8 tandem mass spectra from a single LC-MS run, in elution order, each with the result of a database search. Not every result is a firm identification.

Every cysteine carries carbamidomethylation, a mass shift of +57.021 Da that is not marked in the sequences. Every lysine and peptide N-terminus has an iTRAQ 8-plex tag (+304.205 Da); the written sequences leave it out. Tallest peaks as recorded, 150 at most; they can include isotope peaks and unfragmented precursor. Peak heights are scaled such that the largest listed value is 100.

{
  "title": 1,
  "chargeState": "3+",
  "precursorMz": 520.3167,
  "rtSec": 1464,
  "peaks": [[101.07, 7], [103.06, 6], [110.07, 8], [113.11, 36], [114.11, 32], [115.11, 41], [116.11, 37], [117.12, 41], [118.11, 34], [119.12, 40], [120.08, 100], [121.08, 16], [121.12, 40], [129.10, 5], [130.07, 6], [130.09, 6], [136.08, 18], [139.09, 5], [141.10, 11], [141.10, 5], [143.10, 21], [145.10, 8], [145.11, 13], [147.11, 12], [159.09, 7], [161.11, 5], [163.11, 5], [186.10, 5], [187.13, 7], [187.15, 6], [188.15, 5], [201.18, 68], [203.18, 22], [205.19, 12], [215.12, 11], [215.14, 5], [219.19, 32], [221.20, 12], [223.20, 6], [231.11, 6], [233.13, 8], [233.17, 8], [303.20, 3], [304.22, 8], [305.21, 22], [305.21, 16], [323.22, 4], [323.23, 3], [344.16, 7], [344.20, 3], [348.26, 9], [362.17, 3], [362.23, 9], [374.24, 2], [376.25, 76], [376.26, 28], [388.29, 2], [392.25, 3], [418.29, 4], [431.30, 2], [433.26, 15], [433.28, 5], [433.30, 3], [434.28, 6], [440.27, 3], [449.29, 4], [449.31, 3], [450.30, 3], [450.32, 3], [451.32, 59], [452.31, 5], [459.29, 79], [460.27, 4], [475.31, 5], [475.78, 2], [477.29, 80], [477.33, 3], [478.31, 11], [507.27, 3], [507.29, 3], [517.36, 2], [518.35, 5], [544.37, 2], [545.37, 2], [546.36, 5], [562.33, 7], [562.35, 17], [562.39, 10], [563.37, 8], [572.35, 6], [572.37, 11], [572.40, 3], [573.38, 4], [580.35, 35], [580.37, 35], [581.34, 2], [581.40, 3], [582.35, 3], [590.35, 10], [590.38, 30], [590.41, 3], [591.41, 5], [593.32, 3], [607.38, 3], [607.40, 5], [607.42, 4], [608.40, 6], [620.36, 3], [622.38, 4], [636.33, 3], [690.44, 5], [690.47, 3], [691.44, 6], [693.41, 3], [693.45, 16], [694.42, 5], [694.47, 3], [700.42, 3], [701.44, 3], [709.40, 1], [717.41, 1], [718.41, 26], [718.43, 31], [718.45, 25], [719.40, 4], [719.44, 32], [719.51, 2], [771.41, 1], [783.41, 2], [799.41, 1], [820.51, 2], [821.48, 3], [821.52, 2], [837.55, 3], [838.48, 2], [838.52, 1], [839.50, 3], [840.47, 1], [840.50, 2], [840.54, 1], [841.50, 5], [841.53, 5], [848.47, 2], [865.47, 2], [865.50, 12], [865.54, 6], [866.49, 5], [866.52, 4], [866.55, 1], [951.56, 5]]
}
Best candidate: ATLQFLEK via the M+1 peak
Estimated confidence: almost certain, 99%
Close rivals: none
Theoretical neutral mass: 1556.9388 Da
What each peak is: 113.11 [reporter], 114.11 [reporter], 115.11 [reporter], 116.11 [reporter], 117.12 [reporter], 118.11 [reporter], 119.12 [reporter], 121.12 [reporter], 305.21 [intact tag], 348.26 [a1+], 376.25 [b1+], 434.28 [y1-NH3+], 449.29 [a2+], 451.32 [y1+], 459.29 [b2-H2O+], 475.78 [y5-H2O++], 477.29 [b2+], 562.35 [y2-H2O+], 562.39 [a3+], 572.37 [b3-H2O+], 573.38 [b3-H2O+ isotope], 580.37 [y2+], 590.38 [b3+], 690.44 [a4+], 691.44 [a4+ isotope], 693.45 [y3+], 700.42 [b4-H2O+], 718.43 [b4+], 719.44 [b4+ isotope], 848.47 [b5-NH3+], 865.50 [b5+], 866.49 [b5+ isotope], 951.56 [y5-NH3+]

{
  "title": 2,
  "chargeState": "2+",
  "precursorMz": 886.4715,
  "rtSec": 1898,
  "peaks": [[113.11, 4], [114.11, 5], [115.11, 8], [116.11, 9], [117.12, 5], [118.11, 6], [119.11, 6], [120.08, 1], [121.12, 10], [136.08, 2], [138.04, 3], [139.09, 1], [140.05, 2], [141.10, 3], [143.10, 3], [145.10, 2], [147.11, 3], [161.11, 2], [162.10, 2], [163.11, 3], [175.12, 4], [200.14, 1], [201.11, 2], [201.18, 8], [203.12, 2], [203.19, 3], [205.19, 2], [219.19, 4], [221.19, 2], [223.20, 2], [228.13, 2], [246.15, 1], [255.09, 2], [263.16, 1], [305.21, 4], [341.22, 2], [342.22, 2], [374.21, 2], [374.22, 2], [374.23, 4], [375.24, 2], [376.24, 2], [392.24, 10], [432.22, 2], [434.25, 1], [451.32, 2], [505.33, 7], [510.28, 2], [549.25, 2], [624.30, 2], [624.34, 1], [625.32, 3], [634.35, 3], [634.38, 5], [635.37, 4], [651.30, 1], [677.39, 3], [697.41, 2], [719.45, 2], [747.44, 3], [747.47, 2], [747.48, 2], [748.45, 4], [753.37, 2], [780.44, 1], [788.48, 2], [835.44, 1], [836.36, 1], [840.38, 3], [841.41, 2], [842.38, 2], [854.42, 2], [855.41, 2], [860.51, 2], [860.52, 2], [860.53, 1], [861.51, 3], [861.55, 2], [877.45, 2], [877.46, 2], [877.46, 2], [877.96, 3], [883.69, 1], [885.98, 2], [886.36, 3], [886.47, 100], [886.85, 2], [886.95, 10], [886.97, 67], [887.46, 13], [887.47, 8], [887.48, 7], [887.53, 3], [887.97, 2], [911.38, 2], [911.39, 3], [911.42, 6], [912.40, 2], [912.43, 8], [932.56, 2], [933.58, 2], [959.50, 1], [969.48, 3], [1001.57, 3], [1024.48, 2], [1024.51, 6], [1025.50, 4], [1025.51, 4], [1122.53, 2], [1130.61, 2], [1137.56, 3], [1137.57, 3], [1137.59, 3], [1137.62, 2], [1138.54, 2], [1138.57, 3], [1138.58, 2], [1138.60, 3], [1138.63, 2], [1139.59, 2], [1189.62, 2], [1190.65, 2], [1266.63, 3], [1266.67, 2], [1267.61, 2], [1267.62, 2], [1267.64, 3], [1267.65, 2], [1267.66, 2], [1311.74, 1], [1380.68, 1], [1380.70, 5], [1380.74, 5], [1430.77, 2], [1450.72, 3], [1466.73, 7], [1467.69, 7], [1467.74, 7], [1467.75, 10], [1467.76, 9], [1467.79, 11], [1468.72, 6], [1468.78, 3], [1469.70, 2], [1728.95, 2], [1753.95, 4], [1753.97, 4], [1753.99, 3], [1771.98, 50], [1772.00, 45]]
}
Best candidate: SLELIASENFTSR via the M+1 peak
Estimated confidence: highly likely, 90%
Close rivals: none
Theoretical neutral mass: 1769.9466 Da
What each peak is: 113.11 [reporter], 114.11 [reporter], 115.11 [reporter], 116.11 [reporter], 117.12 [reporter], 118.11 [reporter], 119.11 [reporter], 121.12 [reporter], 175.12 [y1+], 305.21 [intact tag], 392.24 [b1+], 505.33 [b2+], 510.28 [y4+], 624.30 [y5+], 634.38 [b3+], 747.44 [b4+], 840.38 [y7+], 860.53 [b5+], 877.46 [parent-NH3++], 877.96 [parent-NH3++ isotope], 885.98 [parent++], 911.42 [y8+], 1024.51 [y9+], 1025.51 [y9+ isotope], 1137.59 [y10+], 1266.63 [y11+]

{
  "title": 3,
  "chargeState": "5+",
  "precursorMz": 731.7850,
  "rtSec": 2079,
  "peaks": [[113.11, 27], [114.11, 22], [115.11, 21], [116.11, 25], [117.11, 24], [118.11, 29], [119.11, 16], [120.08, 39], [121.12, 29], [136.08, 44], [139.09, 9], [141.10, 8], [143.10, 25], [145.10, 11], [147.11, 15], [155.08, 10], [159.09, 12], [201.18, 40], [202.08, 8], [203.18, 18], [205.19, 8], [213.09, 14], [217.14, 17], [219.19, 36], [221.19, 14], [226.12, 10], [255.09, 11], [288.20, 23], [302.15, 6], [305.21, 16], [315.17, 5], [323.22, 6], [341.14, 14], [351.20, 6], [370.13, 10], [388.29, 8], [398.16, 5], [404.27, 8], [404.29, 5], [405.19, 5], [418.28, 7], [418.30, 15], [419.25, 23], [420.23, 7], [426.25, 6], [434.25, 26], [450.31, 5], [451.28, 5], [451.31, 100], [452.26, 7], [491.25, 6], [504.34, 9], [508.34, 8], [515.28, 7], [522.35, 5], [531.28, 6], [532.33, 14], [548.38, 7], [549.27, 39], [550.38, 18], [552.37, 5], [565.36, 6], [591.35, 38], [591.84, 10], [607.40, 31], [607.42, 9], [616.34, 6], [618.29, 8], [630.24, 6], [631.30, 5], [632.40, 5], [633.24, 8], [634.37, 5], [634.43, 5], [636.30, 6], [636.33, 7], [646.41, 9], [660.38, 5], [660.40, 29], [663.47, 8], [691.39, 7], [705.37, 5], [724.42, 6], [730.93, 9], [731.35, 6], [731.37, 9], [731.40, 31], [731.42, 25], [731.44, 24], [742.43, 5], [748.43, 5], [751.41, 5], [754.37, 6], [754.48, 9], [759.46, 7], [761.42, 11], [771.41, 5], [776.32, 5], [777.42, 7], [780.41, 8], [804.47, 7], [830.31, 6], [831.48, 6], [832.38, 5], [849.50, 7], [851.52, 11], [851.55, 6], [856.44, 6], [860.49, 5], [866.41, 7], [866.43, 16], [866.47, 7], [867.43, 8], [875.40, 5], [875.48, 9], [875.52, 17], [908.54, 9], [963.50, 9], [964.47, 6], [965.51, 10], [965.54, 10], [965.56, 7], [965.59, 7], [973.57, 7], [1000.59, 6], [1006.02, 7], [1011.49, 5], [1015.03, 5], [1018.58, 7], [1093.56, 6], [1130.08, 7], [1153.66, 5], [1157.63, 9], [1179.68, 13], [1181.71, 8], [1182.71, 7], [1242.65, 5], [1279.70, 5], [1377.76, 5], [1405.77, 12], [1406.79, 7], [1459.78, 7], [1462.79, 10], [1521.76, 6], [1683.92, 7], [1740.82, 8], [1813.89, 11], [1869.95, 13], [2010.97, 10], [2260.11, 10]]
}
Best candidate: EN[+0.9840]SLKPQDYEGGTFTVSNLGGPFGVK
Estimated confidence: highly likely, 90%
Close rivals: none
Theoretical neutral mass: 3653.9345 Da
Mass error: -12.5 ppm
What each peak is: 113.11 [reporter], 114.11 [reporter], 115.11 [reporter], 116.11 [reporter], 117.11 [reporter], 118.11 [reporter], 119.11 [reporter], 121.12 [reporter], 136.08 [Imm-Y], 302.15 [int(GPF)], 305.21 [intact tag], 341.14 [int(PQD)], 434.25 [b1+], 451.31 [y1+], 531.28 [b2-H2O+], 549.27 [b2+], 550.38 [y2+], 591.35 [b5++], 607.40 [y3+], 618.29 [b3-H2O+], 636.30 [b3+], 754.48 [y4+], 761.42 [b8++], 851.52 [y5+], 908.54 [y6+], 965.56 [y7+], 1006.02 [b13-H2O++], 1130.08 [b15-H2O++], 1181.71 [b5+], 1182.71 [b5+ isotope], 1279.70 [y10+], 1462.79 [y12-NH3+], 2260.11 [b15-NH3+]

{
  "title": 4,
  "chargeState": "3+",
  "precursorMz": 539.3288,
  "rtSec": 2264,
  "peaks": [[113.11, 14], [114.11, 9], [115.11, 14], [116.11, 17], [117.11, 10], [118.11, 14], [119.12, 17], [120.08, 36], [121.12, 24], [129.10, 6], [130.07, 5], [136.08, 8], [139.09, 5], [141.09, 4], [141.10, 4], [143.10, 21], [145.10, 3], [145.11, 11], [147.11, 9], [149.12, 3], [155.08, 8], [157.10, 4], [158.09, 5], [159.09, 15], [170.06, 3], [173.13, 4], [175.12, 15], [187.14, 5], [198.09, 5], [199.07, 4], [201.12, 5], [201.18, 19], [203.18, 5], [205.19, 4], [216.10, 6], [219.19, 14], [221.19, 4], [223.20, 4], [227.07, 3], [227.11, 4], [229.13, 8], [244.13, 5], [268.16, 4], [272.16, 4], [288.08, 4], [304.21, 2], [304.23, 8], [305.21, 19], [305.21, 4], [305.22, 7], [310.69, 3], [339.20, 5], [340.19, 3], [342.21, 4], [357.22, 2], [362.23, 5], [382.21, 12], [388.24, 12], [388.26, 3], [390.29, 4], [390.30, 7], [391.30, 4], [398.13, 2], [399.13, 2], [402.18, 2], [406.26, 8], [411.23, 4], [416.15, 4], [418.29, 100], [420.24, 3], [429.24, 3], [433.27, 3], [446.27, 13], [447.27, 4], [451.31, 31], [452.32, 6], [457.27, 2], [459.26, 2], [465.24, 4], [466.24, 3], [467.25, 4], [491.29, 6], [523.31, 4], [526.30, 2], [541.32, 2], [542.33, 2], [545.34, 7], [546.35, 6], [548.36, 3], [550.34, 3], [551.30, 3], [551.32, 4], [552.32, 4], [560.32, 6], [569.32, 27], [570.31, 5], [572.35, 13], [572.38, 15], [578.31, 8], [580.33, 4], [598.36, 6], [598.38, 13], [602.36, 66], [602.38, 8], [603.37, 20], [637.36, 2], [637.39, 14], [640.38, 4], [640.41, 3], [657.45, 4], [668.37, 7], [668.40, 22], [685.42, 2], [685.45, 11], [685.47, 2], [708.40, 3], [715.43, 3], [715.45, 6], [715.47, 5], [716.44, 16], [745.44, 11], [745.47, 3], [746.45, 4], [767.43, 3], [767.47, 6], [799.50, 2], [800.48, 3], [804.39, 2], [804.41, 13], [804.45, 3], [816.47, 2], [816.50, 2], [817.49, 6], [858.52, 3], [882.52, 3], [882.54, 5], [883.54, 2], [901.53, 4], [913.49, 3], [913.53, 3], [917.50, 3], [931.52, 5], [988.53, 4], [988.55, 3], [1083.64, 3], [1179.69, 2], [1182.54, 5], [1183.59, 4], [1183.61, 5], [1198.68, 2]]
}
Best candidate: IPGLN[+0.9840]TLGVSLAR
Estimated confidence: about even, 45%
Close rivals: IPGLNTLGVSLAR via the M+1 peak - about even, 40%
The 1 Da shift has two readings: isotope or deamidation.
What each peak is (first sequence): 113.11 [reporter], 114.11 [reporter], 115.11 [reporter], 116.11 [reporter], 117.11 [reporter], 118.11 [reporter], 119.12 [reporter], 121.12 [reporter], 158.09 [y1-NH3+], 175.12 [y1+], 229.13 [y2-NH3+], 268.16 [int(PGL)], 272.16 [int(TLG)], 305.21 [intact tag], 342.21 [y3-NH3+], 390.30 [a1+], 418.29 [b1+], 429.24 [y4-NH3+], 446.27 [y4+], 447.27 [y4+ isotope], 545.34 [y5+], 551.32 [y11++], 572.38 [b3+], 602.36 [y6+], 685.45 [b4+], 715.45 [y7+], 800.48 [b5+], 816.50 [y8+], 901.53 [b6+], 913.49 [y9-H2O+], 931.52 [y9+], 1198.68 [y12+]

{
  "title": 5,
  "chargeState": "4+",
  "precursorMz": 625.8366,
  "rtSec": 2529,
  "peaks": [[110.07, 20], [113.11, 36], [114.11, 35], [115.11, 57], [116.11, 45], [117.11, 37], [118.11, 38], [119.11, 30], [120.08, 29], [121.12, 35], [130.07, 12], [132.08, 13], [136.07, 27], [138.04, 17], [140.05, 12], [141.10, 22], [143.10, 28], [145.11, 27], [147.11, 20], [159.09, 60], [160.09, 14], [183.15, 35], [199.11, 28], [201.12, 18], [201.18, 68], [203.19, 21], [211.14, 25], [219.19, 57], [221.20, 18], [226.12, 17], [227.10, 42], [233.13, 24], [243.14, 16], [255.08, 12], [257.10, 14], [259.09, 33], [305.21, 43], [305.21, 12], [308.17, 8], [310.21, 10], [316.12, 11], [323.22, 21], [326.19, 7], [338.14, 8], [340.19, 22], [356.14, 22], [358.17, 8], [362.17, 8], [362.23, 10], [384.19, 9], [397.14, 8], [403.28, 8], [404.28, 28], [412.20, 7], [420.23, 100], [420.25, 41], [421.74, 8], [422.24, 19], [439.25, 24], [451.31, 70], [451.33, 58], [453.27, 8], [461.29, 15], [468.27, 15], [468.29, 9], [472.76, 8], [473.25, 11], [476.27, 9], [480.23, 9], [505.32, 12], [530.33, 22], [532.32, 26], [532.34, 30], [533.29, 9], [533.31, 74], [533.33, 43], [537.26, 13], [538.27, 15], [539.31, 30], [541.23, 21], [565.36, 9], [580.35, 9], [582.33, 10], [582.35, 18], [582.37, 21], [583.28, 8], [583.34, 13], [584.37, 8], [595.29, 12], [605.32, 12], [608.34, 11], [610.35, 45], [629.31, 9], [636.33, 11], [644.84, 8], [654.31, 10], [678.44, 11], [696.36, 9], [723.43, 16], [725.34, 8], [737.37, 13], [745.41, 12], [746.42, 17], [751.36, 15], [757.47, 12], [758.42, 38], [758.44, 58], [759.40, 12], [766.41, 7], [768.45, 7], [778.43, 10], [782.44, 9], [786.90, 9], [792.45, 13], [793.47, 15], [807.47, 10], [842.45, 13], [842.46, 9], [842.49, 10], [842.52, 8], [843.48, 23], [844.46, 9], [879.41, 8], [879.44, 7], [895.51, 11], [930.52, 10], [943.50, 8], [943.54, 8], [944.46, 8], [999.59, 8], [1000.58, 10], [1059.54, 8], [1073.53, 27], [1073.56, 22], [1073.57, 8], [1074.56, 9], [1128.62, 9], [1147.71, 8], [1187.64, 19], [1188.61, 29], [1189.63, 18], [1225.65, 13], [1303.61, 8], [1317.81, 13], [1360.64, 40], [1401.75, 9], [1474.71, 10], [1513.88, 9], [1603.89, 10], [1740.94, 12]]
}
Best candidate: DIPQWELAAEVTPYMK via the M+1 peak
Estimated confidence: almost certain, 99%
Close rivals: none
Theoretical neutral mass: 2498.3341 Da
What each peak is: 113.11 [reporter], 114.11 [reporter], 115.11 [reporter], 116.11 [reporter], 117.11 [reporter], 118.11 [reporter], 119.11 [reporter], 121.12 [reporter], 136.07 [Imm-Y], 159.09 [Imm-W], 160.09 [Imm-W isotope], 305.21 [intact tag], 362.17 [int(TPY)], 420.23 [b1+], 421.74 [y4++], 422.24 [y4++ isotope], 451.31 [y1+], 505.32 [a2+], 533.31 [b2+], 582.35 [y2+], 745.41 [y3+], 746.42 [y3+ isotope], 758.44 [b4+], 778.43 [y11++], 842.49 [y4+], 943.50 [y5+], 1073.56 [b6+], 1074.56 [b6+ isotope], 1225.65 [y8-NH3+]

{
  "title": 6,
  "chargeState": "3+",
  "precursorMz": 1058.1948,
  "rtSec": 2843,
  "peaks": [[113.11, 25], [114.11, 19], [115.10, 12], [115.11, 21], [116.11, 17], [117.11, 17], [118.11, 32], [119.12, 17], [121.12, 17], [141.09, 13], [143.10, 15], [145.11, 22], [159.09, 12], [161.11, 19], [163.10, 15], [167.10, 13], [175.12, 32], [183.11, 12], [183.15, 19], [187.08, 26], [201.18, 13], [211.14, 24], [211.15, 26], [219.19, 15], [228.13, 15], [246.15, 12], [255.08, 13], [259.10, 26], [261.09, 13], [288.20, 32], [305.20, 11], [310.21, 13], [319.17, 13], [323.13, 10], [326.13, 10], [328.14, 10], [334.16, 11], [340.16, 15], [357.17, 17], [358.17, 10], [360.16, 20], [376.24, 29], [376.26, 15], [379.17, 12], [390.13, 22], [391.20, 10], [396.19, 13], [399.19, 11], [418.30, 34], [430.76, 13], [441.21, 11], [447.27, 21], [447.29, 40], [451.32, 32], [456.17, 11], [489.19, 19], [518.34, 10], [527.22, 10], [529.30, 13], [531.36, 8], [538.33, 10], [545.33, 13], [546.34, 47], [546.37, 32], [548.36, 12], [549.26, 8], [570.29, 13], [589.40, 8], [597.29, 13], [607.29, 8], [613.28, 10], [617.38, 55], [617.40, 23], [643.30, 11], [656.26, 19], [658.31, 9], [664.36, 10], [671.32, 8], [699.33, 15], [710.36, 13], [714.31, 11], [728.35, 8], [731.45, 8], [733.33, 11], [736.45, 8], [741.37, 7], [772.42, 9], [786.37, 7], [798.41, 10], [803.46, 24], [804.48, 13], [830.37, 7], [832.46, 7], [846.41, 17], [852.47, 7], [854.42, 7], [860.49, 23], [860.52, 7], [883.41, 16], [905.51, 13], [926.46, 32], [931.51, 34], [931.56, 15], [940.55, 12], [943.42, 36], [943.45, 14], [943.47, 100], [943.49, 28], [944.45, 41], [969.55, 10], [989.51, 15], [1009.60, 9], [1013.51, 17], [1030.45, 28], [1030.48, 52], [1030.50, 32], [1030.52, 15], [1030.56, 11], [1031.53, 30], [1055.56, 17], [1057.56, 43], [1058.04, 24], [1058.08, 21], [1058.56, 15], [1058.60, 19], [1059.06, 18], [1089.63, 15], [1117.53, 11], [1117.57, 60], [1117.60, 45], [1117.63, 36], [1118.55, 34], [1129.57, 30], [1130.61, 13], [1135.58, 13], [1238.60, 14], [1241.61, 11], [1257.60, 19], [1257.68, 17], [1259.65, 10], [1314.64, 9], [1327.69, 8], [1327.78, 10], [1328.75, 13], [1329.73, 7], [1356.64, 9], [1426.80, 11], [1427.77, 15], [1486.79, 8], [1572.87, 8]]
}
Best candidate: AAVAWGAGEPLVMEEVQVSPPNSMEIR via the M+1 peak
Estimated confidence: highly likely, 85%
Close rivals: AAVAWGAGEPLVMEEVQ[+0.9840]VSPPNSMEIR - less likely, 10%
The 1 Da shift has two readings: isotope or deamidation.
Theoretical neutral mass: 3170.6047 Da
What each peak is (first sequence): 113.11 [reporter], 114.11 [reporter], 115.11 [reporter], 116.11 [reporter], 117.11 [reporter], 118.11 [reporter], 119.12 [reporter], 121.12 [reporter], 159.09 [Imm-W], 175.12 [y1+], 288.20 [y2+], 396.19 [int(SPPN)], 447.29 [b2+], 546.34 [b3+], 570.29 [int(PLVME)], 617.40 [b4+], 699.33 [int(PLVMEE)], 803.46 [b5+], 846.41 [y7+], 860.49 [b6+], 926.46 [y8-NH3+], 931.51 [b7+], 943.47 [y8+], 1030.50 [y9+], 1117.60 [b9+], 1129.57 [y10+], 1257.60 [y11+], 1426.80 [b12+]

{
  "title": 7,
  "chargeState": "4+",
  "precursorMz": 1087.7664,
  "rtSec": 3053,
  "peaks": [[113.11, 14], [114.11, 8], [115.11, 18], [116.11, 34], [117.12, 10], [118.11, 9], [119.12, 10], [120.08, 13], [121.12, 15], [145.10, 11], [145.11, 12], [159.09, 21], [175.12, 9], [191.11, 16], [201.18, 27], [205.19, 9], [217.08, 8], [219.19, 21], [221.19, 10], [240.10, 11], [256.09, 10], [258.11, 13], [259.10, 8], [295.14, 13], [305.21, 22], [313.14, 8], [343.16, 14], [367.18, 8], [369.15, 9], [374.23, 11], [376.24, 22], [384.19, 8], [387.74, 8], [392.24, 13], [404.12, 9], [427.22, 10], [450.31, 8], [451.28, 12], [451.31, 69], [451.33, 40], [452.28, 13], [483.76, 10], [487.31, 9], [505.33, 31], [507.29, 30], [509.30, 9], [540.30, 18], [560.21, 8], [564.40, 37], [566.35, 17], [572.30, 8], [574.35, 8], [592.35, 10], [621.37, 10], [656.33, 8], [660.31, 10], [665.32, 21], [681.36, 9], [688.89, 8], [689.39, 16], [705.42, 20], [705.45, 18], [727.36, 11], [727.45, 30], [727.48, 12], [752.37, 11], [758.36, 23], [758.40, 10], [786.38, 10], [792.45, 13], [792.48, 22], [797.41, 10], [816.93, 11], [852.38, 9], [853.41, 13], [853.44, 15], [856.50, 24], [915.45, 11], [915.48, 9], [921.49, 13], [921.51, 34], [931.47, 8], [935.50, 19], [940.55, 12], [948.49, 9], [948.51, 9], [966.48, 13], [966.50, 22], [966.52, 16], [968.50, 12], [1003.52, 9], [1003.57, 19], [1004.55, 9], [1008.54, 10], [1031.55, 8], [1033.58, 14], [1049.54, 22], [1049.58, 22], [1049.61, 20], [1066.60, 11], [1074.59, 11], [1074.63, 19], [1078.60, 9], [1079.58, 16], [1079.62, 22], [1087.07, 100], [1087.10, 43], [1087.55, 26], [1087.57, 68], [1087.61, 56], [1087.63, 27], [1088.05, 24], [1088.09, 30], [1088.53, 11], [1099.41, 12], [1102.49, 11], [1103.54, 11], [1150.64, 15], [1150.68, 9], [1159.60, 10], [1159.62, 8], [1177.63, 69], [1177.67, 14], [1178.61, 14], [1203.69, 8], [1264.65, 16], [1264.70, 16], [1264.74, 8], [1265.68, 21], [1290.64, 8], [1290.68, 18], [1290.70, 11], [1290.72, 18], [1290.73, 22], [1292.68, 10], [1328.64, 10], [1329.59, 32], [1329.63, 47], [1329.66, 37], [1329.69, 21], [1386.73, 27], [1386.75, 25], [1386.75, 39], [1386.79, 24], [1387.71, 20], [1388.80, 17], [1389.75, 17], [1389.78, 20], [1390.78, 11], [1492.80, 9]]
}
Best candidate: SISLSEQQLVDCAGAFN[+0.9840]NYGCN[+0.9840]GGLPSQAFEYIK
Estimated confidence: about even, 40%
Close rivals: SISLSEQQLVDCAGAFNN[+0.9840]YGCN[+0.9840]GGLPSQAFEYIK - less likely, 35%; SISLSEQQLVDCAGAFN[+0.9840]N[+0.9840]YGCNGGLPSQAFEYIK - less likely, 5%; SISLSEQQLVDCAGAFN[+0.9840]NYGCNGGLPSQAFEYIK via the M+1 peak - less likely, 5%
What each peak is (first sequence): 113.11 [reporter], 114.11 [reporter], 115.11 [reporter], 116.11 [reporter], 117.12 [reporter], 118.11 [reporter], 119.12 [reporter], 121.12 [reporter], 305.21 [intact tag], 392.24 [b1+], 404.12 [int(DCAG)], 451.33 [y1+], 487.31 [b2-H2O+], 505.33 [b2+], 564.40 [y2+], 574.35 [b3-H2O+], 592.35 [b3+], 705.45 [b4+], 727.45 [y3+], 792.48 [b5+], 856.50 [y4+], 921.51 [b6+], 1003.57 [y5+], 1031.55 [b7-H2O+], 1049.58 [b7+], 1074.63 [y6+], 1103.54 [y17-NH3++], 1159.62 [b8-H2O+], 1177.63 [b8+], 1290.72 [b9+], 1386.75 [y9+], 1389.78 [b10+], 1390.78 [b10+ isotope]

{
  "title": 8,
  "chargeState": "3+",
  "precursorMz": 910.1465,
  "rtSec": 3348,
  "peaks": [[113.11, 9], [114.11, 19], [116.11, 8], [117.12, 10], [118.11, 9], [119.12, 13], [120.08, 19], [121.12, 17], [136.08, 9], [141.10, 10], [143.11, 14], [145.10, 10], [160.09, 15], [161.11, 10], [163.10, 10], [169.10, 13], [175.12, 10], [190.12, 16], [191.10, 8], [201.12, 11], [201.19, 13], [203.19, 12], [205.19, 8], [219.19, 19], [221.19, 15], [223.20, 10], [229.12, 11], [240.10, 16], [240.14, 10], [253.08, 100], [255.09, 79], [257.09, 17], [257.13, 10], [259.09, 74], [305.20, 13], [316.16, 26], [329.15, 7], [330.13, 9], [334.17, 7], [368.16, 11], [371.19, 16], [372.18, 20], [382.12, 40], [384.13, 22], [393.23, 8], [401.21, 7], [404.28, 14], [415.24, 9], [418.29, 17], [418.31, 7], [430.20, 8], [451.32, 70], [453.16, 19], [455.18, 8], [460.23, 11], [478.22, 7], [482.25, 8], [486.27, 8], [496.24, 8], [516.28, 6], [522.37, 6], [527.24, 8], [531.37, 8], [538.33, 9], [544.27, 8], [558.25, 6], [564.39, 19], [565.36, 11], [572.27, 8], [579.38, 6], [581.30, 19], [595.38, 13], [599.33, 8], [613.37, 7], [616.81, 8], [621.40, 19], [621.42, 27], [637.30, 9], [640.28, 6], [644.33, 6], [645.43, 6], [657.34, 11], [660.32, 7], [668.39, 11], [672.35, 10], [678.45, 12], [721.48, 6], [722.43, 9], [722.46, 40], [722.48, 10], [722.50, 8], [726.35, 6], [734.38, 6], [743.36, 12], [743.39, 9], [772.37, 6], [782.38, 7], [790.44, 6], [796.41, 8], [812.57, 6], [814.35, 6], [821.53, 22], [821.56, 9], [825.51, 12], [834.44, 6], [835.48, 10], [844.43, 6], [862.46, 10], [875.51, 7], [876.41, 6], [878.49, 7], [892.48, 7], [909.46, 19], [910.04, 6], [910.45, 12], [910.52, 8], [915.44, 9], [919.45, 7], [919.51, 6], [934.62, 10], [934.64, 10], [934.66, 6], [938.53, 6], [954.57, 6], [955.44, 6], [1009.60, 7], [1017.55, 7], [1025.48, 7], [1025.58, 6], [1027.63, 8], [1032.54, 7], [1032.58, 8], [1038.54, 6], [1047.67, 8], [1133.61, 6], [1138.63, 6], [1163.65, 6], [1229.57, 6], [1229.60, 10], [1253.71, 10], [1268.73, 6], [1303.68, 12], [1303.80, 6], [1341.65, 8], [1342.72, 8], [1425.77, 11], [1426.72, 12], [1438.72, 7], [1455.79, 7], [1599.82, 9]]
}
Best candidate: VSN[+0.9840]QQGLEAAVEATAEFLNK
Estimated confidence: about even, 45%
Close rivals: VSNQQ[+0.9840]GLEAAVEATAEFLNK - less likely, 15%; VSNQ[+0.9840]QGLEAAVEATAEFLNK - less likely, 15%
Localization is not certain.
What each peak is (first sequence): 113.11 [reporter], 114.11 [reporter], 116.11 [reporter], 117.12 [reporter], 118.11 [reporter], 119.12 [reporter], 121.12 [reporter], 404.28 [b1+], 451.32 [y1+], 565.36 [y2+], 599.33 [y8++], 678.45 [y3+], 825.51 [y4+], 862.46 [b5+], 954.57 [y5+], 1025.58 [y6+], 1032.58 [b7+], 1303.68 [b10+], 1425.77 [y10+]

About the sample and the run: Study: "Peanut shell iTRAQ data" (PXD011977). Taxonomy: Arachis hypogaea. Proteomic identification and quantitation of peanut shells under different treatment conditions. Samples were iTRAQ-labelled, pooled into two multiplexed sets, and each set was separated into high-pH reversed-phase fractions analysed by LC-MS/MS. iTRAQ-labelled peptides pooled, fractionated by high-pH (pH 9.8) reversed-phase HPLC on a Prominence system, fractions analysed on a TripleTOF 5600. Recorded for this sample: run type: fraction series; material: shell; extract: high-pH reversed-phase peptide fraction; itraq channels: mixed treatment conditions. The protein sample was treated with trypsin for digestion. The data come from TripleTOF 5600.